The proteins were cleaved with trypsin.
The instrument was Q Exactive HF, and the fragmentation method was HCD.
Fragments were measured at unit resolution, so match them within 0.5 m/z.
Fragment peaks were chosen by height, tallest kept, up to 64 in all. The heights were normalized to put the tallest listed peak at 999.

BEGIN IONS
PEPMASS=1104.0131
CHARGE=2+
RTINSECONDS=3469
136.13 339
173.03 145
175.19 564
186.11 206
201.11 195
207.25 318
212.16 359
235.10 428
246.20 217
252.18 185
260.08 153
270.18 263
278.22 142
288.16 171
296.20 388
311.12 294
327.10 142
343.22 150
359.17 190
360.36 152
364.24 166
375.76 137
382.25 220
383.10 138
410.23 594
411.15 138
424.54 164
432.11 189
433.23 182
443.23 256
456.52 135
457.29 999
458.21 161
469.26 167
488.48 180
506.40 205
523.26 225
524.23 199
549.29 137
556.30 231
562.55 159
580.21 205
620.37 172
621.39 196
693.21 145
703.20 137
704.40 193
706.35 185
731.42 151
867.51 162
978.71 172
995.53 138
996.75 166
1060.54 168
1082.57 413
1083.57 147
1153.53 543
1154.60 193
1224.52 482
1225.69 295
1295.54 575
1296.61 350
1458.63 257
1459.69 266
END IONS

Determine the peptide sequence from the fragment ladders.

The precursor ion at m/z 1104.0131 carries charge 2+, so its neutral mass is 2206.012 Da.

y ions: C-terminus first, starting mass water plus a proton (19.018):
y1 175.19: +156.17 = R
y2 288.16: +112.97 = L/I
y3 359.17: +71.01 = A
y4 506.40: +147.23 = F
y5 620.37: +113.97 = N
y7 867.51: +247.14 = perhaps C(+57.02) + S (order unknown)
y8 995.53: +128.02 = K/Q
y9 1082.57: +87.04 = S
y10 1153.53: +70.96 = A
y11 1224.52: +70.99 = A
y12 1295.54: +71.02 = A
y13 1458.63: +163.09 = Y
From the last y ion up to MH+: 748.39 = a gap, not read here

b series, N-terminal end first, starting from the mass of a proton (1.007):
b2 235.10: +234.09 = perhaps A + Y, or F + S, or H + P, or M(+15.99) + S (order unknown)
b3 364.24: +129.14 = E
b? 621.39: +257.15 = perhaps A + W, or C(+57.02) + P, or E + K/Q, or R + T (order unknown)

The complement of y 1458.63 lies 128.01 from b 621.39: K/Q

The steps fix <234.09>E<257.15>(K/Q)YAAAS(K/Q)<247.14>NFALR, where a mass stands for residues that they leave open. Leu and Ile weigh the same, so both are written L.

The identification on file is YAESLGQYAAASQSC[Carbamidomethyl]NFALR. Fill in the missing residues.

YA accounts for the 234.09 gap (calc. 234.100).
SLG accounts for the 257.15 gap (calc. 257.138).
SC[Carbamidomethyl] accounts for the 247.14 gap (calc. 247.063).
Peptide mass: 2206.011 Da (calculated).

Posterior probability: 99%
Ions assigned: 175.19: y1, 207.25: a2, 235.10: b2, 270.18: y2-H2O, 288.16: y2, 359.17: y3, 364.24: b3, 506.40: y4, 620.37: y5, 621.39: b6, 731.42: b7-H2O, 867.51: y7, 995.53: y8, 1082.57: y9, 1083.57: y9 iso1, 1153.53: y10, 1154.60: y10 iso1, 1224.52: y11, 1225.69: y11 iso1, 1295.54: y12, 1296.61: y12 iso1, 1458.63: y13, 1459.69: y13 iso1